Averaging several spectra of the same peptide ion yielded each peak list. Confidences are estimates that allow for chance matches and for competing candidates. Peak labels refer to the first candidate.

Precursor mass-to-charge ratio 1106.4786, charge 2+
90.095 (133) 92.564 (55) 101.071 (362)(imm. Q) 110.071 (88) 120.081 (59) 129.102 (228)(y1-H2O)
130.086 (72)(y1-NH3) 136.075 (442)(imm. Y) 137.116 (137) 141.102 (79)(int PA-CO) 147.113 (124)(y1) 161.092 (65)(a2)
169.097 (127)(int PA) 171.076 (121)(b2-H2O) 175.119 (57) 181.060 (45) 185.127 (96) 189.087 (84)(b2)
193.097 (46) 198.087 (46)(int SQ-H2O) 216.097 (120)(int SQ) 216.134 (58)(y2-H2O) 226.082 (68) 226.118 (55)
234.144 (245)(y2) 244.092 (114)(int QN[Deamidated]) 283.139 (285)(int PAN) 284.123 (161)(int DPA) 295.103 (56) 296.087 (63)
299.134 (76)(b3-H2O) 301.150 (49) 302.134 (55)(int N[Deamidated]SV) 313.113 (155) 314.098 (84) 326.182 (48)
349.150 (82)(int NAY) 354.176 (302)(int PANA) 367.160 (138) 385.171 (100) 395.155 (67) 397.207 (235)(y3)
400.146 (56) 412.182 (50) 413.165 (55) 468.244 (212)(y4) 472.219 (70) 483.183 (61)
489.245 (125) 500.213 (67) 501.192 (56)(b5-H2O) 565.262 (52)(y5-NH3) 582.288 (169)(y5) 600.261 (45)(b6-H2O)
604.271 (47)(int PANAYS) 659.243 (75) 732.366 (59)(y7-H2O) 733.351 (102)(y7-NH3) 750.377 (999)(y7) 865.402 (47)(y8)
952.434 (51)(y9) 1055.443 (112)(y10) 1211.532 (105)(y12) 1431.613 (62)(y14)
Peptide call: TSQN[Deamidated]SVYGYGVCSDPANAYSK (99%)
Molecular formula: C94H138N24O36S
Theoretical neutral mass: 2210.9426 Da
Backbone bonds with an ion: 12 of 20
Protein match: Ferrichrome outer membrane transporter/phage receptor (fhuA, P06971)
Protein's organism: Escherichia coli

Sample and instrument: The specimen is from Escherichia coli. Ions fragmented via HCD.